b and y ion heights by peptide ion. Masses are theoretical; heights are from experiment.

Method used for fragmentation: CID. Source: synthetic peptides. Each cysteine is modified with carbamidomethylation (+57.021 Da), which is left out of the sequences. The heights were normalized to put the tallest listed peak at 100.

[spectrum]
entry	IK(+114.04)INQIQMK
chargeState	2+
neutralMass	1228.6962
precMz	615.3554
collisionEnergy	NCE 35
260.152 <2%> (y4²⁺)
278.153 <9%> (y2)
356.229 <26%> (b2)
406.212 <9%> (y3)
412.753 <1%> (b6²⁺)
469.313 <23%> (b3)
476.782 <2%> (b7²⁺)
519.296 <12%> (y4)
542.303 <1%> (b8²⁺)
558.813 <48%> (y8²⁺)
583.356 <8%> (b4)
647.354 <7%> (y5)
711.415 <9%> (b5)
761.397 <40%> (y6)
824.499 <13%> (b6)
874.482 <100%> (y7)
952.557 <12%> (b7)
1083.598 <9%> (b8)
1116.619 <3%> (y8)

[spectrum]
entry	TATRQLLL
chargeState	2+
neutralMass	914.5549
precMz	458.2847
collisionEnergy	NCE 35
132.102 <2%> (y1)
173.092 <7%> (b2)
245.186 <18%> (y2)
336.195 <10%> (b6²⁺)
358.270 <3%> (y3)
392.737 <100%> (b7²⁺)
407.761 <2%> (y7²⁺)
430.241 <9%> (b4)
486.329 <1%> (y4)
558.299 <4%> (b5)
642.430 <2%> (y5)
671.383 <35%> (b6)
743.477 <16%> (y6)
784.468 <33%> (b7)

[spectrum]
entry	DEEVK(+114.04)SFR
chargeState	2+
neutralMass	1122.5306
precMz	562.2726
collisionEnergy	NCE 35
175.119 <9%> (y1)
245.077 <39%> (b2)
322.187 <22%> (y2)
326.182 <5%> (y4²⁺)
358.167 <5%> (b5²⁺)
374.119 <62%> (b3)
375.716 <11%> (y5²⁺)
401.682 <4%> (b6²⁺)
409.219 <83%> (y3)
440.238 <19%> (y6²⁺)
473.188 <36%> (b4)
475.217 <6%> (b7²⁺)
504.759 <29%> (y7²⁺)
651.357 <100%> (y4)
715.326 <26%> (b5)
750.426 <54%> (y5)
802.358 <8%> (b6)
879.468 <33%> (y6)
949.426 <8%> (b7)

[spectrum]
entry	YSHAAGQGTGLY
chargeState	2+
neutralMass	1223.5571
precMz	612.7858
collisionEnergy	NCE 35
182.081 <11%> (y1)
251.103 <2%> (b2)
295.165 <11%> (y2)
352.187 <9%> (y3)
388.162 <4%> (b3)
437.196 <4%> (b9²⁺)
453.234 <7%> (y4)
459.199 <7%> (b4)
465.707 <11%> (b10²⁺)
510.256 <22%> (y5)
522.249 <100%> (b11²⁺)
530.236 <28%> (b5)
531.254 <9%> (y11²⁺)
587.257 <7%> (b6)
638.314 <4%> (y6)
695.336 <20%> (y7)
715.316 <44%> (b7)
766.373 <9%> (y8)
772.337 <13%> (b8)
837.410 <4%> (y9)
873.385 <28%> (b9)
930.406 <28%> (b10)
1043.490 <41%> (b11)

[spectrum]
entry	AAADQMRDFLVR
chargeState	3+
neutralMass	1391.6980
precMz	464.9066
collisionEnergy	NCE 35
143.081 <3%> (b2)
387.271 <1%> (y3)
403.238 <1%> (y6²⁺)
532.787 <4%> (y8²⁺)
590.301 <8%> (y9²⁺)
625.819 <100%> (y10²⁺)
661.338 <6%> (y11²⁺)

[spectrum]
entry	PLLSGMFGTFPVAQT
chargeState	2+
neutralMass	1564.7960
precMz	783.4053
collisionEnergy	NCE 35
248.124 <3%> (y2)
319.161 <7%> (y3)
324.228 <2%> (b3)
411.260 <2%> (b4)
468.282 <1%> (b5)
515.282 <66%> (y5)
599.322 <21%> (b6)
662.351 <40%> (y6)
746.391 <28%> (b7)
763.398 <3%> (y7)
803.412 <7%> (b8)
820.420 <15%> (y8)
904.460 <41%> (b9)
967.488 <14%> (y9)
1051.528 <100%> (b10)
1155.550 <2%> (y11)
1242.582 <3%> (y12)
1247.649 <37%> (b12)
1318.686 <23%> (b13)

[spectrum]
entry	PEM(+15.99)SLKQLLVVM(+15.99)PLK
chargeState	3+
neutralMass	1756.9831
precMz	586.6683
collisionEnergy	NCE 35
227.103 <8%> (b2)
302.180 <1%> (y5²⁺)
351.715 <3%> (y6²⁺)
357.250 <12%> (y3)
374.138 <16%> (b3)
408.257 <5%> (y7²⁺)
415.707 <6%> (b7²⁺)
461.170 <4%> (b4)
464.799 <19%> (y8²⁺)
472.250 <19%> (b8²⁺)
504.285 <11%> (y4)
528.792 <31%> (b9²⁺)
574.254 <29%> (b5)
578.326 <15%> (b10²⁺)
603.353 <46%> (y5)
627.860 <5%> (b11²⁺)
649.417 <2%> (y11²⁺)
692.933 <9%> (y12²⁺)
701.378 <10%> (b12²⁺)
702.422 <100%> (y6)
749.904 <2%> (b13²⁺)
766.451 <27%> (y13²⁺)
806.446 <7%> (b14²⁺)
815.506 <45%> (y7)
830.408 <10%> (b7)
928.590 <15%> (y8)
943.492 <6%> (b8)
1056.576 <5%> (b9)
1155.644 <2%> (b10)

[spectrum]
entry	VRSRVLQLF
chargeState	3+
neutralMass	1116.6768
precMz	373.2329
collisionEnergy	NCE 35
166.086 <13%> (y1)
279.170 <2%> (y2)
420.264 <10%> (b7²⁺)
476.806 <100%> (b8²⁺)

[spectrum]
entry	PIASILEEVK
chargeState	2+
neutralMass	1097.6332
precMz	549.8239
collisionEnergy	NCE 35
211.144 <18%> (b2)
246.181 <6%> (y2)
282.181 <11%> (b3)
369.213 <5%> (b4)
375.224 <4%> (y3)
482.297 <4%> (b5)
504.266 <11%> (y4)
595.381 <4%> (b6)
617.350 <19%> (y5)
724.424 <4%> (b7)
730.435 <9%> (y6)
817.467 <24%> (y7)
853.467 <7%> (b8)
888.504 <100%> (y8)
952.535 <3%> (b9)
1001.588 <7%> (y9)